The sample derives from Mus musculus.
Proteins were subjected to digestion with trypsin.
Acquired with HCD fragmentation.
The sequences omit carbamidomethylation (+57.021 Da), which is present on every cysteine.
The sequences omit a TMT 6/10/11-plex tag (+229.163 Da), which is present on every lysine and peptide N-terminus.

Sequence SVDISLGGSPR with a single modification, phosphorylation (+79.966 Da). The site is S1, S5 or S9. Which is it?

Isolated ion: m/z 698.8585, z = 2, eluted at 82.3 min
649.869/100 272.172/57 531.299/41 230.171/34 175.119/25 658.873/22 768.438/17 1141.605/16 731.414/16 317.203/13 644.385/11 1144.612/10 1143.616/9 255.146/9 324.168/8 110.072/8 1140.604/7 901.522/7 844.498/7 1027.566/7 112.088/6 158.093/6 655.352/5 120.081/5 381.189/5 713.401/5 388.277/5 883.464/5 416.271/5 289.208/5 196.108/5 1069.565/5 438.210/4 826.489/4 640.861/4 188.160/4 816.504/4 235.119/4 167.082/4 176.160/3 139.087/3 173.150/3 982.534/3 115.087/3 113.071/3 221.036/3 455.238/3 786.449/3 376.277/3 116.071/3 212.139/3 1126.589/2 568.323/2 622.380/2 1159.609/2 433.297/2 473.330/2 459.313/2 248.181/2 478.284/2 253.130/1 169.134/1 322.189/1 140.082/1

A fit to b5 at 731.414, b6 at 844.498 and b7 at 901.522 is obtained with S9 and not with S5. Agreement with b1 at 317.203, b3 at 531.299 and b5 at 731.414 is found for S9 but not for S1. So it is S9: SVDISLGGS[Phospho]PR.

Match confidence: 0.99
Marked peaks: y1 175.12, y2 272.17, b1 317.20, b2 416.27, b3 531.30, b4 644.39, b5 731.41, b6 844.50, b7 901.52, y1-NH3 158.09, y2-NH3 255.15, y5-H3PO4 455.24, y6-H3PO4 568.32, y7-H3PO4 655.35, y8-H3PO4 768.44, y9-H3PO4 883.46, y10-H3PO4 982.53, b5-H2O 713.40, b6-H2O 826.49, b9-H3PO4 1027.57, a1 289.21, a2 388.28, a6 816.50, parent-H3PO4^2 649.87, R-NH3 immonium 112.09, intact tag 230.17